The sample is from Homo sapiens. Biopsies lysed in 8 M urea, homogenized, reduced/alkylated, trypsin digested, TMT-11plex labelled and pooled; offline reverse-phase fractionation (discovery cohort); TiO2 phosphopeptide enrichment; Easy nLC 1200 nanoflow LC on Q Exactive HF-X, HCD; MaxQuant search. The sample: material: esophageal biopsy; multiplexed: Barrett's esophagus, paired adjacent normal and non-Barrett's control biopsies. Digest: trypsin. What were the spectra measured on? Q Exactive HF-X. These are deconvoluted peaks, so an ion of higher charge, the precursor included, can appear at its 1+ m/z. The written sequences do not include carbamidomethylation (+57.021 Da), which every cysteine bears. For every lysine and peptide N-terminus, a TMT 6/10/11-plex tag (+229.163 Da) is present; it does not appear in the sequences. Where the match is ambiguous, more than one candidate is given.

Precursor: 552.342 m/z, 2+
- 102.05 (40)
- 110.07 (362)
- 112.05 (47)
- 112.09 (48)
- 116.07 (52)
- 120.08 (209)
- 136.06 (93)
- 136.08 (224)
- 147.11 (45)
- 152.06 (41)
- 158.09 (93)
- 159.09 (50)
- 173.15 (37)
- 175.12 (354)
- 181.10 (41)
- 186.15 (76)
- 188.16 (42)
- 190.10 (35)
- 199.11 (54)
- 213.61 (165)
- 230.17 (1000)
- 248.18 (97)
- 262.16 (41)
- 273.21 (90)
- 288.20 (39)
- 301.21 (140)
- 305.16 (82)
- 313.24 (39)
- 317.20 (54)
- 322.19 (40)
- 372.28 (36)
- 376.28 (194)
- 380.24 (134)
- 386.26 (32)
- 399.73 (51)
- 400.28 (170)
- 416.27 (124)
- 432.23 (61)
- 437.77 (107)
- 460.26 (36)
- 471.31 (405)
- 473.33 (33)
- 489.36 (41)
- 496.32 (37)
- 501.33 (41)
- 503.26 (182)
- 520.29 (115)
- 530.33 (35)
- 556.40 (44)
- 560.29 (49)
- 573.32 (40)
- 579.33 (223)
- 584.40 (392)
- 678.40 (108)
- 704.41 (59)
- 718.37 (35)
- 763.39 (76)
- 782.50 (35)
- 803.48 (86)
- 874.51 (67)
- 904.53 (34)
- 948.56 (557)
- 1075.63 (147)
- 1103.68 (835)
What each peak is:
175.12 y1+ +R
322.19 y2+ +F
520.29 y4+ +PT
704.41 y6+ +AI
803.48 y7+ +V
301.21 b1+ +A
400.28 b2+ +V
471.31 b3+ +A
584.40 b4+ +I
782.50 b6+ +PT
158.09 y1-NH3+
305.16 y2-NH3+
503.26 y4-NH3+
273.21 a1+
372.28 a2+
556.40 a4+
1103.68 precursor+
112.09 R-NH3 immonium
120.08 F immonium
230.17 tag ion
Candidates, best first:
1) AVAIPTFR, 99%
Modifications: only the fixed ones
Formula: C49[13C]4H87N12[15N]O12
Cleavages seen: 6 of 7
Measured neutral mass: 1102.669 Da
Termini: one end was not made by the enzyme